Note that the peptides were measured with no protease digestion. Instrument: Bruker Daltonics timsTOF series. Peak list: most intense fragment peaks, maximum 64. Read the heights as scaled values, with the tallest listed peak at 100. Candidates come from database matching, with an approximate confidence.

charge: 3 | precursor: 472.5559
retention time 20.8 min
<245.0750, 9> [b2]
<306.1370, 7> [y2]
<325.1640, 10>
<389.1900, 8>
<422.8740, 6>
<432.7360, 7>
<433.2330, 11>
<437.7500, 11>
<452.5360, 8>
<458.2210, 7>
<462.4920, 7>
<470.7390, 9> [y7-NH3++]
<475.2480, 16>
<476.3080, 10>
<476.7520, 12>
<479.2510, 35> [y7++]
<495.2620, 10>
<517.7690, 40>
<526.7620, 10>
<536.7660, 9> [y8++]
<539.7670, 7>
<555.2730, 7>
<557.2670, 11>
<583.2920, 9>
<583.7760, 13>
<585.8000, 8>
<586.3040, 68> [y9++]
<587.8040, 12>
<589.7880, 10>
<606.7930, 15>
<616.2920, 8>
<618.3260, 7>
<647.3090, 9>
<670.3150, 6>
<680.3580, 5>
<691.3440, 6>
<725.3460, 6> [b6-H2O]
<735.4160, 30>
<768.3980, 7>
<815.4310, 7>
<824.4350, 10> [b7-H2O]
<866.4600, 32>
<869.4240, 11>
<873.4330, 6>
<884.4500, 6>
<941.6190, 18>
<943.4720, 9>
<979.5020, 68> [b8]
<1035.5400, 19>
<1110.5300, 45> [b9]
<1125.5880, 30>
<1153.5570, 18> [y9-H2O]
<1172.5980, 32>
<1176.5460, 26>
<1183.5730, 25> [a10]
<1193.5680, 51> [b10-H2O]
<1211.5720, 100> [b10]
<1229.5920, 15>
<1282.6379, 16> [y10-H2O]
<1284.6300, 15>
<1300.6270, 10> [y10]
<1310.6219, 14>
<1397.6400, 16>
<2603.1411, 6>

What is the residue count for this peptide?
The peptide has 11 residues.

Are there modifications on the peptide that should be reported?
The answer is no.

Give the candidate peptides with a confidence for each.
* DEVDKRVHMTW - 99%

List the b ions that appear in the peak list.
b2, b8, b9 and b10.

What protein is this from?
26S proteasome non-ATPase regulatory subunit 13 (PSMD13, Q9UNM6), residues 325 to 335.

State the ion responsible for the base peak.
m/z 1211.5720 is b10: the first 10 residues (DEVDKRVHMT), charge 1+.